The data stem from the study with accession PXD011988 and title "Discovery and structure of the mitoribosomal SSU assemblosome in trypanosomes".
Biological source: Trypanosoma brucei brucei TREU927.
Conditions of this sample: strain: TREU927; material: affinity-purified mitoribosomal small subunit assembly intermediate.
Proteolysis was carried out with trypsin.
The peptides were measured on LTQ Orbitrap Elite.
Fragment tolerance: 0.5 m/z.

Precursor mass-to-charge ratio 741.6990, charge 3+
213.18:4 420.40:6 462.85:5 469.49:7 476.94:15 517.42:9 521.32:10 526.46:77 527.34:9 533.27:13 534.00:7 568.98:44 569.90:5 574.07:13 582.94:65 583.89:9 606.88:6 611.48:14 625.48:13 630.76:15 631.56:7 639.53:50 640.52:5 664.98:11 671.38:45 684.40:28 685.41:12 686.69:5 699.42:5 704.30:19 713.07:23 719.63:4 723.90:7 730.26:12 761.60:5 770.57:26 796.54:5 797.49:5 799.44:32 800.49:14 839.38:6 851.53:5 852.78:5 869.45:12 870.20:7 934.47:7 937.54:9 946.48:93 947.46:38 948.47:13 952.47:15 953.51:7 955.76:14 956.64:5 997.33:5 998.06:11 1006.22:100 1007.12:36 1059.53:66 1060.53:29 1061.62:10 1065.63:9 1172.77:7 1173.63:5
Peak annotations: 521.32 = y4 | 684.40 = y5 +Y | 799.44 = y6 +D | 946.48 = y7 +F | 1059.53 = y8 +L | 1172.77 = y9 +I | 869.45 = y14^2 | 955.76 = y16^2 +GD | 1006.22 = y17^2 +T | 213.18 = b2 +LV | 937.54 = b9 | 526.46 = b10^2 +N | 582.94 = b11^2 +I | 639.53 = b12^2 +L | 713.07 = b13^2 +F | 770.57 = b14^2 +D | 796.54 = y13-H2O^2 | 517.42 = b10-H2O^2 | 761.60 = b14-H2O^2 | 574.07 = b11-H2O^2 or y14-H2O^3 | 671.38 = b7 or y17^3 | 685.41 = y5 M+1 | 947.46 = y7 M+1 | 1060.53 = y8 M+1 | 1173.63 = y9 M+1
Match: LVTGDKGEHNILFDYC[Carbamidomethyl]VSR
Assignment confidence: confident
Modifications: carbamidomethylation on C16
Theoretical neutral mass: 2222.0790 Da
Share of listed intensity explained: 66%
Bonds covered: 10 of 18
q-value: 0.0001
Residues whose order the peaks leave open: L1-V2, G4-D5, K6-H9, C16-R19